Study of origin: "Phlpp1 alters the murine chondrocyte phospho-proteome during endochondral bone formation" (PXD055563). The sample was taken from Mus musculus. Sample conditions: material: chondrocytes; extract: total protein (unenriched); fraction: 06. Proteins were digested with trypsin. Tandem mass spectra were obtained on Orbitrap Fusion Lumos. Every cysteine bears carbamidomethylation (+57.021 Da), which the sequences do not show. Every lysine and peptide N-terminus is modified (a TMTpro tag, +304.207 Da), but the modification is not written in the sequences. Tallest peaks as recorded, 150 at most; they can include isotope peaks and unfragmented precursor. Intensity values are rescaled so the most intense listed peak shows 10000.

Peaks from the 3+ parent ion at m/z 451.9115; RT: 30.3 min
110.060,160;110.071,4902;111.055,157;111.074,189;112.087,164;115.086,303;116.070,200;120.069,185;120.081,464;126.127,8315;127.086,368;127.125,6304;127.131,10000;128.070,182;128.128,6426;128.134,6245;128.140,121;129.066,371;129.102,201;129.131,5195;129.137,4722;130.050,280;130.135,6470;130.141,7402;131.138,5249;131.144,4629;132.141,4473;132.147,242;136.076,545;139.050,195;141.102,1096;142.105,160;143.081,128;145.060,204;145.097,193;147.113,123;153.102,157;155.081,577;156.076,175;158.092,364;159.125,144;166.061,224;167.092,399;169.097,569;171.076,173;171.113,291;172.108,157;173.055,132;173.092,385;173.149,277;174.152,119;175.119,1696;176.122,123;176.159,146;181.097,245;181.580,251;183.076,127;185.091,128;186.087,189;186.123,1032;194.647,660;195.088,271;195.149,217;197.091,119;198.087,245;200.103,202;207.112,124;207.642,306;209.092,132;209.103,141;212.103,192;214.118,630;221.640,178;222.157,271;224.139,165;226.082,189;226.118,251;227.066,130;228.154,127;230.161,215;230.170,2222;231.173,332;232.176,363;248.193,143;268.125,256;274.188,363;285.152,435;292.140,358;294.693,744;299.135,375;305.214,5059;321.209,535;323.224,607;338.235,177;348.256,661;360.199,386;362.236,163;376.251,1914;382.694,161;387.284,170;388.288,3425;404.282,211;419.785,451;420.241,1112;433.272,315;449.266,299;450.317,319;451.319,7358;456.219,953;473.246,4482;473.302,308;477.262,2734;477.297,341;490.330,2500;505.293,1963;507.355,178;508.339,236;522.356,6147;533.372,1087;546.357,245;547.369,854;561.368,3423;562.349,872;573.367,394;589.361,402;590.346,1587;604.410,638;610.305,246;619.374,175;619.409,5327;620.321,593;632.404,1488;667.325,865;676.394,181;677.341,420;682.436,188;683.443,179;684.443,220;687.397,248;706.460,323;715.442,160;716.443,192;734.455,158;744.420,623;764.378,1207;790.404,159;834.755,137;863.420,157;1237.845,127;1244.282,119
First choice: DGLPGHP[Oxidation]GQR (confidence 90%)
Modifications: oxidation on P7
Molecular formula: C51[13C]7H93N17[15N]2O18
Calculated monoisotopic mass: 1352.7122 Da
Error: +0.4 ppm
Matched intensity: 61%
Fragment ions: 110.071 (imm. H), 111.074 (imm. H isotope), 112.087 (imm. R-NH3), 126.127 (reporter), 127.125 (reporter), 127.131 (reporter), 128.128 (reporter), 128.134 (reporter), 128.140 (reporter), 129.131 (reporter), 129.137 (reporter), 130.135 (reporter), 130.141 (reporter), 131.138 (reporter), 131.144 (reporter), 132.141 (reporter), 132.147 (reporter), 158.092 (y1-NH3), 175.119 (y1), 176.122 (y1 isotope), 292.140 (internal-PGH), 299.135 (internal-P[Oxidation]GQ), 305.214 (whole tag), 360.199 (y3), 382.694 (y7 2+), 420.241 (b1), 449.266 (a2), 456.219 (y4-NH3), 473.246 (y4), 477.262 (b2), 562.349 (a3), 590.346 (b3), 610.305 (y5), 667.325 (y6), 687.397 (b4), 744.420 (b5), 764.378 (y7)